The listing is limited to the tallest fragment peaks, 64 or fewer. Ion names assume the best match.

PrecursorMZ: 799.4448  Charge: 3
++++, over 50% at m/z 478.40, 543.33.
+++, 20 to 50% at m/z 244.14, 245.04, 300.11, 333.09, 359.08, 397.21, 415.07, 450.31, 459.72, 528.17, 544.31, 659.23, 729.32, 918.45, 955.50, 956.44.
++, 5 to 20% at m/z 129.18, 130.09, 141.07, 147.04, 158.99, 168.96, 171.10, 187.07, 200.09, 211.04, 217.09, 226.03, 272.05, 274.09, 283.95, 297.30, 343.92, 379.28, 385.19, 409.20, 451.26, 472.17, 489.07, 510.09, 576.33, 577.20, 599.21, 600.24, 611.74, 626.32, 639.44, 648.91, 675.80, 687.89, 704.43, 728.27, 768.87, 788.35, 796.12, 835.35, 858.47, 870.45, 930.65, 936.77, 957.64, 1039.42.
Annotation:
- y1, 147.04
- Imm-W, 158.99
- b2, 226.03
- y2, 333.09
- y8++, 478.40
- y4, 543.33
- y4 M+1, 544.31
- b6-H2O, 576.33
- b8-H2O, 704.43
- y7, 858.47
- b18-H2O++ or b10-H2O, 918.45
- y8, 955.50
- y8 M+1, 956.44
Candidate peptides:
- QPLGVVAGITPFNFPAMIPLWK: 90%
Modifications: none
Chemical formula: C117H178N26O26S
Calculated monoisotopic mass: 2395.3126 Da
Mass error: -0.0 ppm
Share of listed intensity explained: 32%
Cleavages seen: 6 of 21
Protein match: methylmalonate-semialdehyde dehydrogenase (CoA acylating) (mmsA, I7F8Q0)
Organism: Mycolicibacterium smegmatis
Measured neutral mass: 2395.313 Da
Stretches of unproven order: Q1-P2, L3-F14, A16-I18, P19-L20

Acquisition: The material is from Mycolicibacterium smegmatis. Recorded for this sample: material: whole cells; medium: Middlebrook 7H9; time: mid-exponential phase (OD600 0.8); genotype: nagA deletion mutant. The sample was digested using trypsin. The data come from Orbitrap Fusion. Expect fragment mass errors of up to 0.5 m/z.